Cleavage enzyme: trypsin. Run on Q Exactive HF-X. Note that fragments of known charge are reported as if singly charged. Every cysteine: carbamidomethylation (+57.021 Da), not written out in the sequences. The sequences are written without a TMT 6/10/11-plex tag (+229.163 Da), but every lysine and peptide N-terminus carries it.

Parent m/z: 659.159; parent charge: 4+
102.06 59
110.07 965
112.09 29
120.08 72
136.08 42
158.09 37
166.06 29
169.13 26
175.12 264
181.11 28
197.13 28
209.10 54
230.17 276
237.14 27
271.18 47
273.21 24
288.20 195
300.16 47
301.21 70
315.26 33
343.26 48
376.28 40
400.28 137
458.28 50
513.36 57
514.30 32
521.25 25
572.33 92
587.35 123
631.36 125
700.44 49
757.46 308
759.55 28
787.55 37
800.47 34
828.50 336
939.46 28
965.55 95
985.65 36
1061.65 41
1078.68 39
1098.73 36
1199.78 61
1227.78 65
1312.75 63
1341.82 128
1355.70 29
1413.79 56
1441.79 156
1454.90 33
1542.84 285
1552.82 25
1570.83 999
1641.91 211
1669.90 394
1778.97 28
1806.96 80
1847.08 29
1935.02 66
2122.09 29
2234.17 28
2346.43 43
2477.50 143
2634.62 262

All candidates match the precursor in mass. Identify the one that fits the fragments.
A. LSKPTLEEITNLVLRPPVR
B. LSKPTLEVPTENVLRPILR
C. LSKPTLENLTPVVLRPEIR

Candidate C.

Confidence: secure
What each peak is: intact tag 230.17, y1 175.12, y2 288.20, b8 1341.82, b7 1227.78, a7 1199.78, immonium E 102.06, b1 343.26, y2-NH3 271.18, b17 2346.43, y9-NH3 1061.65, y9 1078.68, y1-NH3 158.09, b3 787.55, b6 1098.73, b5 985.65, b9 1454.90, a1 315.26, y4 514.30, immonium R-NH3 112.09, y16 1847.08, a3 759.55